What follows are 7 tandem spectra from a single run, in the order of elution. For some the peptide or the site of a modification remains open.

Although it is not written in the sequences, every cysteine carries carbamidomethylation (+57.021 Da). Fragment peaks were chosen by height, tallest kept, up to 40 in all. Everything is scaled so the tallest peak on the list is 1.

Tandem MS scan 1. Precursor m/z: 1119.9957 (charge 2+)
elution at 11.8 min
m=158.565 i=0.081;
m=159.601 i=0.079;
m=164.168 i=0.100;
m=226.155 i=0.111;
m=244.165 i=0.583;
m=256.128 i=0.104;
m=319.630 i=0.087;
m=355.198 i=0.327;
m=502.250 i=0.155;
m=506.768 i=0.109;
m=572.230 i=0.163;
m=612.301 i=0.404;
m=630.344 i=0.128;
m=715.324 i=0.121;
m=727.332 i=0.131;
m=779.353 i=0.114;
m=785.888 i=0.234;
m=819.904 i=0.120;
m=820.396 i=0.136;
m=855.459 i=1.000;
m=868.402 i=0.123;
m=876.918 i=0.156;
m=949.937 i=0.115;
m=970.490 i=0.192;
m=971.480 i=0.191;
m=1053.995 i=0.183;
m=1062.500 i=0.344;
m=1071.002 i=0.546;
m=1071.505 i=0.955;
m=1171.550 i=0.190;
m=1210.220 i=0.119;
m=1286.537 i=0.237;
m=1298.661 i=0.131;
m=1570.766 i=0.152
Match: ATTDNS[+79.9663]PSSKAEDGPAKEEPK
Estimated probability: 75%
Could also be: ATTDNSPSS[+79.9663]KAEDGPAKEEPK (confidence 10%)
The doubt is over which residue is modified.
Annotation, taking the likeliest candidate:
m=158.565 i=0.081 ?;
m=159.601 i=0.079 ?;
m=164.168 i=0.100 ?;
m=226.155 i=0.111 y2-H2O+;
m=244.165 i=0.583 y2+;
m=256.128 i=0.104 b3-H2O+;
m=319.630 i=0.087 ?;
m=355.198 i=0.327 y3-H2O+;
m=502.250 i=0.155 y4+;
m=506.768 i=0.109 ?;
m=572.230 i=0.163 b6-H3PO4+;
m=612.301 i=0.404 ?;
m=630.344 i=0.128 y5+;
m=715.324 i=0.121 ?;
m=727.332 i=0.131 ?;
m=779.353 i=0.114 ?;
m=785.888 i=0.234 ?;
m=819.904 i=0.120 y16-H3PO4++;
m=820.396 i=0.136 ?;
m=855.459 i=1.000 y8+;
m=868.402 i=0.123 ?;
m=876.918 i=0.156 y17-H3PO4++;
m=949.937 i=0.115 ?;
m=970.490 i=0.192 y9+;
m=971.480 i=0.191 ?;
m=1053.995 i=0.183 ?;
m=1062.500 i=0.344 ?;
m=1071.002 i=0.546 precursor-H3PO4++;
m=1071.505 i=0.955 precursor-H3PO4++ iso1;
m=1171.550 i=0.190 ?;
m=1210.220 i=0.119 ?;
m=1286.537 i=0.237 ?;
m=1298.661 i=0.131 y12+;
m=1570.766 i=0.152 ?

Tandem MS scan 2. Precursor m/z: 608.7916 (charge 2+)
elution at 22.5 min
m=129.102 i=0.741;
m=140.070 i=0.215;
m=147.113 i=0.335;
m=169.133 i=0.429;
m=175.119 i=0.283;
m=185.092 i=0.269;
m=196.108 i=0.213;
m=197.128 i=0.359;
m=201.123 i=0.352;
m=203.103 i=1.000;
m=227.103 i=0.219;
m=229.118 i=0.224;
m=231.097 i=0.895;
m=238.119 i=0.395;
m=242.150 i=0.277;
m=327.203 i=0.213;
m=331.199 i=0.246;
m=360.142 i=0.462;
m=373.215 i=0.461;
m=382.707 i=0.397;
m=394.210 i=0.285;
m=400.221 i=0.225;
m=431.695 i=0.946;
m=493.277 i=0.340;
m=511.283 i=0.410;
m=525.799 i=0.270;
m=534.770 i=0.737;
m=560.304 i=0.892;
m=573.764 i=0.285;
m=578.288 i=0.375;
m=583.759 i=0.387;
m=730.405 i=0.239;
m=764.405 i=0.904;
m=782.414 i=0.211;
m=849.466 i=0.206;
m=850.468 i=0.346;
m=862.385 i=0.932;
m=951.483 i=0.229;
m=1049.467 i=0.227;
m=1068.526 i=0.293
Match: ASPVPGPGT[+79.9663]PTR
Estimated probability: 90%
Could also be: nothing close
Calculated monoisotopic mass: 1215.5649 Da
Annotation:
m=129.102 i=0.741 ?;
m=140.070 i=0.215 ?;
m=147.113 i=0.335 ?;
m=169.133 i=0.429 ?;
m=175.119 i=0.283 y1+;
m=185.092 i=0.269 ?;
m=196.108 i=0.213 ?;
m=197.128 i=0.359 ?;
m=201.123 i=0.352 ?;
m=203.103 i=1.000 ?;
m=227.103 i=0.219 ?;
m=229.118 i=0.224 ?;
m=231.097 i=0.895 ?;
m=238.119 i=0.395 b3-H2O+;
m=242.150 i=0.277 ?;
m=327.203 i=0.213 ?;
m=331.199 i=0.246 ?;
m=360.142 i=0.462 ?;
m=373.215 i=0.461 y3+;
m=382.707 i=0.397 y8-H3PO4++;
m=394.210 i=0.285 ?;
m=400.221 i=0.225 ?;
m=431.695 i=0.946 y8++;
m=493.277 i=0.340 ?;
m=511.283 i=0.410 ?;
m=525.799 i=0.270 ?;
m=534.770 i=0.737 ?;
m=560.304 i=0.892 ?;
m=573.764 i=0.285 ?;
m=578.288 i=0.375 ?;
m=583.759 i=0.387 ?;
m=730.405 i=0.239 ?;
m=764.405 i=0.904 y8-H3PO4+;
m=782.414 i=0.211 ?;
m=849.466 i=0.206 ?;
m=850.468 i=0.346 ?;
m=862.385 i=0.932 y8+;
m=951.483 i=0.229 ?;
m=1049.467 i=0.227 ?;
m=1068.526 i=0.293 ?

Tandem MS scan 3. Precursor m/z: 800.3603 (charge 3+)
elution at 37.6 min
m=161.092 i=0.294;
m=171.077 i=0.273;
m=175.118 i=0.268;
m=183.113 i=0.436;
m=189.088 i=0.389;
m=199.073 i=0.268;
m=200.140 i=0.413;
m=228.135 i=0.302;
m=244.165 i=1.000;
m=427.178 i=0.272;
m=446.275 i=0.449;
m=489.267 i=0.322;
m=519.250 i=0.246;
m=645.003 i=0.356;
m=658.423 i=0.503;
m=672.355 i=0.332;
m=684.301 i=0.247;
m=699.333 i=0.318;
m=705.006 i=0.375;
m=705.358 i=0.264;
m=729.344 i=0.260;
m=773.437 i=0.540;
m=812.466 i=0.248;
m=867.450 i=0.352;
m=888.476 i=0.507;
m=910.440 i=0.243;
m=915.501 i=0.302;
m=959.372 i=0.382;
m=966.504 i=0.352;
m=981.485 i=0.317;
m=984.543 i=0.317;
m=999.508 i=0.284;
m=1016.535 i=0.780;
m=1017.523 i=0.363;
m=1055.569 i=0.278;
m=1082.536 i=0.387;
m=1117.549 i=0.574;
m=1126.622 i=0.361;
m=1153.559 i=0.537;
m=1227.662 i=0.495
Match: TST[+79.9663]PTGHGAS[+79.9663]PTKQDDLVISAR
Estimated probability: 70%
Could also be: TS[+79.9663]TPTGHGAS[+79.9663]PTKQDDLVISAR (confidence 10%)
The doubt is over which residue is modified.
Annotation, taking the likeliest candidate:
m=161.092 i=0.294 a2+;
m=171.077 i=0.273 b2-H2O+;
m=175.118 i=0.268 y1+;
m=183.113 i=0.436 ?;
m=189.088 i=0.389 b2+;
m=199.073 i=0.268 ?;
m=200.140 i=0.413 ?;
m=228.135 i=0.302 ?;
m=244.165 i=1.000 ?;
m=427.178 i=0.272 ?;
m=446.275 i=0.449 y4+;
m=489.267 i=0.322 ?;
m=519.250 i=0.246 ?;
m=645.003 i=0.356 ?;
m=658.423 i=0.503 y6+;
m=672.355 i=0.332 ?;
m=684.301 i=0.247 ?;
m=699.333 i=0.318 ?;
m=705.006 i=0.375 ?;
m=705.358 i=0.264 ?;
m=729.344 i=0.260 ?;
m=773.437 i=0.540 ?;
m=812.466 i=0.248 ?;
m=867.450 i=0.352 y17-H3PO4++;
m=888.476 i=0.507 y8+;
m=910.440 i=0.243 ?;
m=915.501 i=0.302 ?;
m=959.372 i=0.382 ?;
m=966.504 i=0.352 y19-H3PO4++;
m=981.485 i=0.317 ?;
m=984.543 i=0.317 ?;
m=999.508 i=0.284 y9-NH3+;
m=1016.535 i=0.780 y9+;
m=1017.523 i=0.363 ?;
m=1055.569 i=0.278 ?;
m=1082.536 i=0.387 ?;
m=1117.549 i=0.574 ?;
m=1126.622 i=0.361 y10-H2O+;
m=1153.559 i=0.537 ?;
m=1227.662 i=0.495 y11-H2O+

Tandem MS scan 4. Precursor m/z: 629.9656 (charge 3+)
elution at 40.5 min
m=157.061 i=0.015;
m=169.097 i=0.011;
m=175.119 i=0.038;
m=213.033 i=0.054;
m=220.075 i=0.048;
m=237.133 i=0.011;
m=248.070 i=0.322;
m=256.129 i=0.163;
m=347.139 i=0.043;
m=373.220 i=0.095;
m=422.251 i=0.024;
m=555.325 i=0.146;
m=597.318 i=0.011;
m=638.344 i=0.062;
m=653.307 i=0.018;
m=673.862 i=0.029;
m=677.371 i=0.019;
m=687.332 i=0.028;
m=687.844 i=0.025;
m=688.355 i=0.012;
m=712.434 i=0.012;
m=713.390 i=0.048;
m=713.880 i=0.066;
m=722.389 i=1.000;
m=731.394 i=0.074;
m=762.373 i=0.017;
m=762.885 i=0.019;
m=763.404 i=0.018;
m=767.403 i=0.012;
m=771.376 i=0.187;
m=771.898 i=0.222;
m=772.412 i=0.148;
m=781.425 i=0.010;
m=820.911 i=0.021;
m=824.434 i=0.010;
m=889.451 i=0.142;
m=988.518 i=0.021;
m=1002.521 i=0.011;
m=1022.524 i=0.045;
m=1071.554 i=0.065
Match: SCVPAPRPSAPDLS[+79.9663]PTR
Estimated probability: 98%
Could also be: nothing close
Calculated monoisotopic mass: 1886.8710 Da
Annotation:
m=157.061 i=0.015 ?;
m=169.097 i=0.011 internal PA;
m=175.119 i=0.038 y1+;
m=213.033 i=0.054 ?;
m=220.075 i=0.048 a2+;
m=237.133 i=0.011 ?;
m=248.070 i=0.322 b2+;
m=256.129 i=0.163 internal PSA;
m=347.139 i=0.043 b3+;
m=373.220 i=0.095 y3+;
m=422.251 i=0.024 internal PAPR;
m=555.325 i=0.146 y5-H3PO4+;
m=597.318 i=0.011 ?;
m=638.344 i=0.062 y12-H3PO4++;
m=653.307 i=0.018 y5+;
m=673.862 i=0.029 y13-H3PO4++;
m=677.371 i=0.019 ?;
m=687.332 i=0.028 y12++;
m=687.844 i=0.025 ?;
m=688.355 i=0.012 ?;
m=712.434 i=0.012 ?;
m=713.390 i=0.048 ?;
m=713.880 i=0.066 ?;
m=722.389 i=1.000 y14-H3PO4++;
m=731.394 i=0.074 ?;
m=762.373 i=0.017 y14-H2O++;
m=762.885 i=0.019 ?;
m=763.404 i=0.018 ?;
m=767.403 i=0.012 y7-H3PO4+;
m=771.376 i=0.187 y14++;
m=771.898 i=0.222 ?;
m=772.412 i=0.148 ?;
m=781.425 i=0.010 ?;
m=820.911 i=0.021 y15++;
m=824.434 i=0.010 ?;
m=889.451 i=0.142 ?;
m=988.518 i=0.021 ?;
m=1002.521 i=0.011 ?;
m=1022.524 i=0.045 y10-H3PO4+;
m=1071.554 i=0.065 ?

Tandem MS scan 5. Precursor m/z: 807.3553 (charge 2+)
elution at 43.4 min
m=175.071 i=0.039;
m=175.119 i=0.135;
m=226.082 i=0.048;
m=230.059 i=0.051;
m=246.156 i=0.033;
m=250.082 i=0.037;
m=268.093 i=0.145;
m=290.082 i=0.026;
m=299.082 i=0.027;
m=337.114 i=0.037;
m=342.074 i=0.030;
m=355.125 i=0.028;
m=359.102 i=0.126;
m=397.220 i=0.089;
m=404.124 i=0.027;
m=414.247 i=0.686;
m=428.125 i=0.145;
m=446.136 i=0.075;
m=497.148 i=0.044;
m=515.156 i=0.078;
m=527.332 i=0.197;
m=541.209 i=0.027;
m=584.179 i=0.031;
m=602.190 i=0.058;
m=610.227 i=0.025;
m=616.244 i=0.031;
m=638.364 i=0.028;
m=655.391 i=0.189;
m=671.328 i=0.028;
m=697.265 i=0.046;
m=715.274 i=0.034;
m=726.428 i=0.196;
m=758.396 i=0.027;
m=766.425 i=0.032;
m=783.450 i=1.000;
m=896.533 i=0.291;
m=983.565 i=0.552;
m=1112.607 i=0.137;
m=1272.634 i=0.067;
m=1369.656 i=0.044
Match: SSS[+79.9663]CESLGAQLPAAR
Estimated probability: 90%
Could also be: nothing close
Calculated monoisotopic mass: 1612.6916 Da
Annotation:
m=175.071 i=0.039 b2+;
m=175.119 i=0.135 y1+;
m=226.082 i=0.048 ?;
m=230.059 i=0.051 ?;
m=246.156 i=0.033 y2+;
m=250.082 i=0.037 ?;
m=268.093 i=0.145 ?;
m=290.082 i=0.026 internal CE;
m=299.082 i=0.027 ?;
m=337.114 i=0.037 ?;
m=342.074 i=0.030 b3+;
m=355.125 i=0.028 ?;
m=359.102 i=0.126 ?;
m=397.220 i=0.089 y4-NH3+;
m=404.124 i=0.027 b4-H3PO4+;
m=414.247 i=0.686 y4+;
m=428.125 i=0.145 ?;
m=446.136 i=0.075 ?;
m=497.148 i=0.044 ?;
m=515.156 i=0.078 ?;
m=527.332 i=0.197 y5+;
m=541.209 i=0.027 ?;
m=584.179 i=0.031 ?;
m=602.190 i=0.058 ?;
m=610.227 i=0.025 ?;
m=616.244 i=0.031 ?;
m=638.364 i=0.028 y6-NH3+;
m=655.391 i=0.189 y6+;
m=671.328 i=0.028 y13-H3PO4++;
m=697.265 i=0.046 ?;
m=715.274 i=0.034 ?;
m=726.428 i=0.196 y7+;
m=758.396 i=0.027 ?;
m=766.425 i=0.032 y8-NH3+;
m=783.450 i=1.000 y8+;
m=896.533 i=0.291 y9+;
m=983.565 i=0.552 y10+;
m=1112.607 i=0.137 y11+;
m=1272.634 i=0.067 y12+;
m=1369.656 i=0.044 ?

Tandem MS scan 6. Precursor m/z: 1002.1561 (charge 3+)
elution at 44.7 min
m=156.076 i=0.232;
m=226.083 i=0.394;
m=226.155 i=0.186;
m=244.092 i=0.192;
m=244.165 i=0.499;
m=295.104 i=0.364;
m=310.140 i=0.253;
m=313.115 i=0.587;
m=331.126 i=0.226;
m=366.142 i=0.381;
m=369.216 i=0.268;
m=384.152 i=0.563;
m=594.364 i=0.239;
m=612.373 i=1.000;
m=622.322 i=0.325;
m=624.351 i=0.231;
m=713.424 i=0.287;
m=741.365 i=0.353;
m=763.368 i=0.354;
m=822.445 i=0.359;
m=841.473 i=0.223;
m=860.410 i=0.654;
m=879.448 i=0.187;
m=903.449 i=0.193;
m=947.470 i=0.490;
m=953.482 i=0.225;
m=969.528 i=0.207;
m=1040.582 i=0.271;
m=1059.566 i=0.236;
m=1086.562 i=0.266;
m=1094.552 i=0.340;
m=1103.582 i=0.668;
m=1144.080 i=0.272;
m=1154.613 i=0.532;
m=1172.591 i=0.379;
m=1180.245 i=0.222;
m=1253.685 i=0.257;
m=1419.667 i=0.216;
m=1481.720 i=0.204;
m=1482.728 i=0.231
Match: RPTTPAPTPTT[+79.9663]PPQPPDPSKPPPGPMQH
Estimated probability: 65%
Could also be: RPTTPAPTPT[+79.9663]TPPQPPDPSKPPPGPMQH (confidence 25%)
The doubt is over which residue is modified.
Annotation, taking the likeliest candidate:
m=156.076 i=0.232 y1+;
m=226.083 i=0.394 ?;
m=226.155 i=0.186 ?;
m=244.092 i=0.192 ?;
m=244.165 i=0.499 ?;
m=295.104 i=0.364 ?;
m=310.140 i=0.253 internal PPD;
m=313.115 i=0.587 ?;
m=331.126 i=0.226 ?;
m=366.142 i=0.381 ?;
m=369.216 i=0.268 ?;
m=384.152 i=0.563 ?;
m=594.364 i=0.239 ?;
m=612.373 i=1.000 ?;
m=622.322 i=0.325 internal PPDPSK;
m=624.351 i=0.231 b6+;
m=713.424 i=0.287 ?;
m=741.365 i=0.353 y14++;
m=763.368 i=0.354 y7+;
m=822.445 i=0.359 b8+;
m=841.473 i=0.223 ?;
m=860.410 i=0.654 y8+;
m=879.448 i=0.187 ?;
m=903.449 i=0.193 ?;
m=947.470 i=0.490 ?;
m=953.482 i=0.225 ?;
m=969.528 i=0.207 ?;
m=1040.582 i=0.271 ?;
m=1059.566 i=0.236 ?;
m=1086.562 i=0.266 ?;
m=1094.552 i=0.340 ?;
m=1103.582 i=0.668 b11-H3PO4+;
m=1144.080 i=0.272 ?;
m=1154.613 i=0.532 ?;
m=1172.591 i=0.379 y11+;
m=1180.245 i=0.222 ?;
m=1253.685 i=0.257 ?;
m=1419.667 i=0.216 ?;
m=1481.720 i=0.204 y14+;
m=1482.728 i=0.231 y14+ iso1

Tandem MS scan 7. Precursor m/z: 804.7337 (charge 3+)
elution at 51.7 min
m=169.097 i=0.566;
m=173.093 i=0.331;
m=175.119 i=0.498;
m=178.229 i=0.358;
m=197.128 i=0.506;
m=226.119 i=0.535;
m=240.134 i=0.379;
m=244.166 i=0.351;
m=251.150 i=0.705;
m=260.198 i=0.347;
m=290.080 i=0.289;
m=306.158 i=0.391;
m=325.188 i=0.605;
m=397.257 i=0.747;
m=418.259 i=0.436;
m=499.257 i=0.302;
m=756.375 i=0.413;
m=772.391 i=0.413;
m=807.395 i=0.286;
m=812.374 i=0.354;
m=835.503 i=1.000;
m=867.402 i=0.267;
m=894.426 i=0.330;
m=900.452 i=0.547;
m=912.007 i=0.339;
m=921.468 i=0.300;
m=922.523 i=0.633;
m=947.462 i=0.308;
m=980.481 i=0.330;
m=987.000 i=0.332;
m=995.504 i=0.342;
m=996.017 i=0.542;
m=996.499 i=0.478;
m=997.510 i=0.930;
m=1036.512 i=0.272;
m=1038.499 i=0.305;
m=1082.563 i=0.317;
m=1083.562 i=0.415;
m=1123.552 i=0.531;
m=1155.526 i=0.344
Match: GAIT[+79.9663]PPRSSPANTCSPEVIHLK
Estimated probability: 85%
Could also be: nothing close
Calculated monoisotopic mass: 2411.1668 Da
Annotation:
m=169.097 i=0.566 ?;
m=173.093 i=0.331 ?;
m=175.119 i=0.498 ?;
m=178.229 i=0.358 ?;
m=197.128 i=0.506 ?;
m=226.119 i=0.535 ?;
m=240.134 i=0.379 ?;
m=244.166 i=0.351 ?;
m=251.150 i=0.705 ?;
m=260.198 i=0.347 y2+;
m=290.080 i=0.289 ?;
m=306.158 i=0.391 ?;
m=325.188 i=0.605 b4-H3PO4+;
m=397.257 i=0.747 y3+;
m=418.259 i=0.436 y7++;
m=499.257 i=0.302 ?;
m=756.375 i=0.413 ?;
m=772.391 i=0.413 ?;
m=807.395 i=0.286 ?;
m=812.374 i=0.354 ?;
m=835.503 i=1.000 y7+;
m=867.402 i=0.267 ?;
m=894.426 i=0.330 ?;
m=900.452 i=0.547 ?;
m=912.007 i=0.339 ?;
m=921.468 i=0.300 ?;
m=922.523 i=0.633 y8+;
m=947.462 i=0.308 ?;
m=980.481 i=0.330 ?;
m=987.000 i=0.332 y18-NH3++;
m=995.504 i=0.342 y18++;
m=996.017 i=0.542 ?;
m=996.499 i=0.478 ?;
m=997.510 i=0.930 ?;
m=1036.512 i=0.272 ?;
m=1038.499 i=0.305 ?;
m=1082.563 i=0.317 y9+;
m=1083.562 i=0.415 y9+ iso1;
m=1123.552 i=0.531 ?;
m=1155.526 i=0.344 ?

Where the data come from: The sample material stems from Mus musculus. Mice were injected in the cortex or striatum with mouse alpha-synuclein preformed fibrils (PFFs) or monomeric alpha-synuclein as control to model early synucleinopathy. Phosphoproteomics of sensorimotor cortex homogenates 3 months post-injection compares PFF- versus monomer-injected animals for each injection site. Sample conditions: strain: C57; material: sensorimotor cortex homogenate; treatment: alpha-synuclein preformed fibrils; time: 3 months post-injection; extract: phosphopeptide enrichment (PolyMAC). The proteins had been digested by trypsin. Which instrument and fragmentation? Orbitrap Fusion Lumos and HCD.